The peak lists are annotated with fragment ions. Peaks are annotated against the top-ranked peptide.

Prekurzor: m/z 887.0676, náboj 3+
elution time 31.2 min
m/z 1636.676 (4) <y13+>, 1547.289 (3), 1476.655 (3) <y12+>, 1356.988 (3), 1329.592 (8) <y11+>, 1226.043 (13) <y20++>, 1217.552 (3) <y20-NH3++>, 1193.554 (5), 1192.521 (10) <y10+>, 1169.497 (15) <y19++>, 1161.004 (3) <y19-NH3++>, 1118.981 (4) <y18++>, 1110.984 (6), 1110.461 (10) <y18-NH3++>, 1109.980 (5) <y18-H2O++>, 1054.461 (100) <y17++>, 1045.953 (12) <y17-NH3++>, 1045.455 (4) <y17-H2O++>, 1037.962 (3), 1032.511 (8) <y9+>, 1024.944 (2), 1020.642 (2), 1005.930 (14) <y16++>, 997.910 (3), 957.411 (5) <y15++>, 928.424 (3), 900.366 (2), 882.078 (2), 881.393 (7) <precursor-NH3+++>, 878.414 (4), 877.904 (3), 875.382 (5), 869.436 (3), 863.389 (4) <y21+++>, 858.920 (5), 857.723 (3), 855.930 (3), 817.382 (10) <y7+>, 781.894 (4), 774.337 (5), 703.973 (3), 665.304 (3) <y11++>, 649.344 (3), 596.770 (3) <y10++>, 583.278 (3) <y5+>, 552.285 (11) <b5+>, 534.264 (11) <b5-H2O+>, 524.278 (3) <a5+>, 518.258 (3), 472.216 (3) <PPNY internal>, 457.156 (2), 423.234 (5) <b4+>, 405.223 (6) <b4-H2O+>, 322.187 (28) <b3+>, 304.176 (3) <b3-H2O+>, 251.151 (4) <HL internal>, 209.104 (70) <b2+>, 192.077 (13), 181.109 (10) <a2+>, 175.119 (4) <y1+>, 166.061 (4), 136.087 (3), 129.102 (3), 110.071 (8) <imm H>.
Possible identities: {"AHLTEPPNYC(cam)FHC(cam)SKSFSSFSR": "near certain"}
Modified residues: carbamidomethylation on C10 and carbamidomethylation on C13 | Formula: C117H167N33O35S2 | Neutral mass: 2658.181 Da | Order not fixed by the main ion series: N8-Y9, S14-K15, S16-F17, S18-S21

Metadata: Conditions of this sample: run type: standard. For these spectra the fragmentation method was HCD. No biological sample was used; the peptides were synthesised.